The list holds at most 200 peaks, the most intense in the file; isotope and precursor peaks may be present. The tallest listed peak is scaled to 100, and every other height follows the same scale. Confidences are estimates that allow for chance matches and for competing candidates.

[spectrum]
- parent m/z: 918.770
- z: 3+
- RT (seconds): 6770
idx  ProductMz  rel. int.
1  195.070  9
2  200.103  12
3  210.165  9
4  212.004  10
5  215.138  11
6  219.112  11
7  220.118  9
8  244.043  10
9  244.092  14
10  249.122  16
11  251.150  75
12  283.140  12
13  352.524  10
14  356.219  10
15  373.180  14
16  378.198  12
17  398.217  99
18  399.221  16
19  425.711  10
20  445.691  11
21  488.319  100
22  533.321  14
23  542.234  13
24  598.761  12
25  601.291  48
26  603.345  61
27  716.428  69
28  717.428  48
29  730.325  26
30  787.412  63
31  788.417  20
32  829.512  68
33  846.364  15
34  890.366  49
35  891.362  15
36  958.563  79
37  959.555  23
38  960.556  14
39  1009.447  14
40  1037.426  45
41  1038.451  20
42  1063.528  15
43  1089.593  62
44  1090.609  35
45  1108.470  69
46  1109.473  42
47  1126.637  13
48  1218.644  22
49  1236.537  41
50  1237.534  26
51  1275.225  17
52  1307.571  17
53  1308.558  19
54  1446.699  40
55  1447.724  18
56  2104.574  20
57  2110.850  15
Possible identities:
1. SRELDEC(+57.02)FAQANDQMEILDSLIR selected as M+1: probable
Monoisotopic mass: 2752.2796 Da
Source protein: Desmoplakin (DSP, P15924)
Organism: Homo sapiens
Order not shown by the fragments: S1-E3, L4-D5, N12-Q14, S20-R23
Identified fragments: 488.319 = y4+ | 603.345 = y5+ +D | 716.428 = y6+ +L | 829.512 = y7+ +I | 958.563 = y8+ +E | 1089.593 = y9+ +M | 1446.699 = y12+ +NDQ | 373.180 = b3+ +SRE | 601.291 = b5+ +LD | 730.325 = b6+ +E | 890.366 = b7+ +C(+57.02) | 445.691 = b7++ | 1037.426 = b8+ +F | 1108.470 = b9+ +A | 1236.537 = b10+ +Q | 1307.571 = b11+ +A | 200.103 = internal AQ | 219.112 = internal FA | 244.092 = internal DQ | 356.219 = internal EIL | 717.428 = y6+ 13C | 891.362 = b7+ 13C | 1109.473 = b9+ 13C | 1237.534 = b10+ 13C

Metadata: The specimen is from Homo sapiens. Conditions of this sample: material: cultured cells; fraction: HILIC fraction 13. Proteins were digested with trypsin. The fragments were produced by HCD.